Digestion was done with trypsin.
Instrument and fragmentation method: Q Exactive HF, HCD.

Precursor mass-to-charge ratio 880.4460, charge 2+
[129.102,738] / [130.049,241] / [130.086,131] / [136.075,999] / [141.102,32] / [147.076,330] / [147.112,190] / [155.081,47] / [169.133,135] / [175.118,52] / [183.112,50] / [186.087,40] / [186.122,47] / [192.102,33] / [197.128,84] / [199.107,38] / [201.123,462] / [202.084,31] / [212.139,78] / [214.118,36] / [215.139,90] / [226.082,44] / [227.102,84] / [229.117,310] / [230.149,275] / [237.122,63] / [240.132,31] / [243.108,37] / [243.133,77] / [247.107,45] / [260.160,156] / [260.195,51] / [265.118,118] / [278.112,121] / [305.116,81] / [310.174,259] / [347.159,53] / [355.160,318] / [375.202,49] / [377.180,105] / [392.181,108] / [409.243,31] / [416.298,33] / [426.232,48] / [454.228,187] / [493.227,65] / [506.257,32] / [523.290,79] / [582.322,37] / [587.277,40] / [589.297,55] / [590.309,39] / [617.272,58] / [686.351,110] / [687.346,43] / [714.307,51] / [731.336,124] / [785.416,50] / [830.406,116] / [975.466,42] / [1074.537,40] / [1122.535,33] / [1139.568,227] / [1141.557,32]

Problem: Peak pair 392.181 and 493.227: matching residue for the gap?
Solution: The gap is 101.046, which matches threonine (T), residue mass 101.048.

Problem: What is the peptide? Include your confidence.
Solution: DLYTKPEQVYNVYK (confidence 0.99)

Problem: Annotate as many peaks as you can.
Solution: 136.075 Y immonium; 129.102 y1-H2O; 201.123 a2; 355.160 internal PEQ; 229.117 b2; 230.149 internal TK; 310.174 y2; 1139.568 y9; 147.112 y1; 454.228 internal PEQV; 130.086 y1-NH3; 731.336 internal PEQVYN; 278.112 internal YN; 265.118 internal YT; 686.351 y5; 392.181 b3; 377.180 internal VYN; 227.102 internal PE; 523.290 y4; 212.139 internal TK-H2O; 493.227 b4; 237.122 internal YT-CO; 785.416 y6; 186.122 internal NV-CO; 247.107 internal YT-H2O; 975.466 b8; 1074.537 b9; 199.107 internal PE-CO; 214.118 internal NV; 1122.535 y9-NH3; 506.257 y4-NH3; 409.243 y3

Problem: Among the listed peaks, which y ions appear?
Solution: y1, y2, y3, y4, y5, y6 and y9.

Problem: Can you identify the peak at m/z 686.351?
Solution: mz=686.351; ion=y5; description=the last 5 residues (YNVYK), charge 1+